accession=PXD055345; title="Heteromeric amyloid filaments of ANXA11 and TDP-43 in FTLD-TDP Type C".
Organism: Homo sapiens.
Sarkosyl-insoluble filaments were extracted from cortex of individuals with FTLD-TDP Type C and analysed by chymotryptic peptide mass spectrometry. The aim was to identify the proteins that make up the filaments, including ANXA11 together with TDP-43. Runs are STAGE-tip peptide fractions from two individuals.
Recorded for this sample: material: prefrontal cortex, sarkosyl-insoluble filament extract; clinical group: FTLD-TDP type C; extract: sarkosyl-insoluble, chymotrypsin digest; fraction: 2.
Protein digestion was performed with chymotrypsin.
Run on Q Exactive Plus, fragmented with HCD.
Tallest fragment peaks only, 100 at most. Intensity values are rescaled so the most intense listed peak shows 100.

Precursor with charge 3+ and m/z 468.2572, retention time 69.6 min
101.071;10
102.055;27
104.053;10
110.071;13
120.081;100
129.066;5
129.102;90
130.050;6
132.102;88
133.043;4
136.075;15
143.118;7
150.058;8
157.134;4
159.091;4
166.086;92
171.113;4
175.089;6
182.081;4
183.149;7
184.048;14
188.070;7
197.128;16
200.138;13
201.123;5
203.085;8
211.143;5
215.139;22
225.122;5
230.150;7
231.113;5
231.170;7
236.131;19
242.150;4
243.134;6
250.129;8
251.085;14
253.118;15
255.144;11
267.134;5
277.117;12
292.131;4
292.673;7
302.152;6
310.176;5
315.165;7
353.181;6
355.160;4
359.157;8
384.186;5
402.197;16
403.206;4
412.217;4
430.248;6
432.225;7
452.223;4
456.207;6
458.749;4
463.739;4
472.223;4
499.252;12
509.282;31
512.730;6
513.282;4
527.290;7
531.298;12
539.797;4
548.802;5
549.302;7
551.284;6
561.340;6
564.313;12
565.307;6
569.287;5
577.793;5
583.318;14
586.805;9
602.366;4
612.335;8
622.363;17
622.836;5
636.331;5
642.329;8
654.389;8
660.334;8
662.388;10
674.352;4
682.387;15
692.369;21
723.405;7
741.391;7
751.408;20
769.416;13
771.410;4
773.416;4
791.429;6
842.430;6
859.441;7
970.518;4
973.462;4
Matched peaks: 102.055 (imm(E)), 104.053 (imm(M)), 132.102 (y1+), 200.138 (b2+), 231.170 (y2+), 250.129 (b5++), 302.152 (internal MAV), 315.165 (b3+), 384.186 (b4-H2O+), 402.197 (b4+), 430.248 (internal KMAV), 432.225 (internal TKMA), 499.252 (b5+), 551.284 (b10++), 561.340 (y5+), 577.793 (b11-H2O++), 586.805 (b11++), 612.335 (b6+), 636.331 (b12++), 662.388 (y6+), 773.416 (y7-H2O+), 791.429 (y7+), 842.430 (b8+), 970.518 (b9+)
Top hit: AKDSPLETKMAVL, probability 0.99
Modified residues: none | Monoisotopic mass: 1401.7538 Da | Mass error: -2.8 ppm | Taxon: Homo sapiens | Measured neutral mass: 1401.750 Da | Order not shown by the fragments: A1-K2